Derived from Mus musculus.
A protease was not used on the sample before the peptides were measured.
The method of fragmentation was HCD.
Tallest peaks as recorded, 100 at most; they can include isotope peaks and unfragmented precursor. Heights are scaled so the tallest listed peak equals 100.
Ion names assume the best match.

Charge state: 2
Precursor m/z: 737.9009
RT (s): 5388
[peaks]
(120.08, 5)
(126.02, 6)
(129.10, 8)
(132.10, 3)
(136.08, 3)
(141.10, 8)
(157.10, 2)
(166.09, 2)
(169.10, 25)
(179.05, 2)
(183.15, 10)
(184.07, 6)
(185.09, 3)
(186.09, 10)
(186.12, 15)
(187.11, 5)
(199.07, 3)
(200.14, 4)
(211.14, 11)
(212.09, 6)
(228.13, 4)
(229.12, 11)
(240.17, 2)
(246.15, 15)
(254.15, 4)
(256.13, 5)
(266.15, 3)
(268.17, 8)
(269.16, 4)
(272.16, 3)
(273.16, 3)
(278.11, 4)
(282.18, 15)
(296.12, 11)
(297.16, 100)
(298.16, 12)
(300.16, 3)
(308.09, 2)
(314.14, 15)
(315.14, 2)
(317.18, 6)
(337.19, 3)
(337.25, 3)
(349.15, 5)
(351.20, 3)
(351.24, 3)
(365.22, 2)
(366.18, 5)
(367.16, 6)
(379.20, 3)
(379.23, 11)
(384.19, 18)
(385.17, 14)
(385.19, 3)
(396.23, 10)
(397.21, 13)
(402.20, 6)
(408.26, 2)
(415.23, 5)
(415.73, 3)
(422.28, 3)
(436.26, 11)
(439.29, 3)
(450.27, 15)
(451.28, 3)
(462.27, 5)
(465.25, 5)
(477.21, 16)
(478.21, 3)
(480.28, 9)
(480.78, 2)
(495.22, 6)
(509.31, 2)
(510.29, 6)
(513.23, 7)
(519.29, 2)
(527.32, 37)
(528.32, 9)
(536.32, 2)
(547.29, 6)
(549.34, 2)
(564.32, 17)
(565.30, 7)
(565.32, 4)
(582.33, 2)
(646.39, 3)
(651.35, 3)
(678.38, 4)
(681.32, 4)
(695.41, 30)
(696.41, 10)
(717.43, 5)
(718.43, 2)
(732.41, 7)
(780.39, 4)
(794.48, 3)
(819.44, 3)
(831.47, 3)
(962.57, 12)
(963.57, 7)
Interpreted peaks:
132.10: y1 +L
246.15: y2 +N
317.18: y3 +A
527.32: y5 +PL
695.41: y7 +PA
794.48: y8 +V
962.57: y10 +PA
314.14: b3 +(+42.01)-SSP
385.17: b4 +A
513.23: b5 +Q
681.32: b7 +PA
780.39: b8 +V
228.13: y2-H2O
229.12: y2-NH3
300.16: y3-NH3
510.29: y5-NH3
678.38: y7-NH3
199.07: b2-H2O
296.12: b3-H2O
367.16: b4-H2O
495.22: b5-H2O
256.13: SPA internal
266.15: PAP internal
268.17: PAV internal
282.18: APL internal
297.16: PAQ internal
365.22: PAVP internal
379.23: PAPL internal
384.19: SPAQ internal
396.23: QPAV internal
436.26: PAVPA internal
450.27: PAPLA internal
465.25: PAQPA internal
564.32: PAQPAV internal
298.16: PAQ internal 13C
315.14: b3 13C
385.19: SPAQ internal 13C
451.28: PAPLA internal 13C
528.32: y5 13C
565.32: PAQPAV internal 13C
696.41: y7 13C
963.57: y10 13C
Matches: {"(+42.01)-SSPAQPAVPAPLANL": "99%"}
PTMs: acetylation on the N-terminus; Formula: C66H107N17O21; Calculated mass: 1473.7827 Da; Intensity explained: 61%; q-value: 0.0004; Protein's organism: Mus musculus; Order not fixed by the main ion series: S1-P3, P6-A7, P9-A10, P11-L12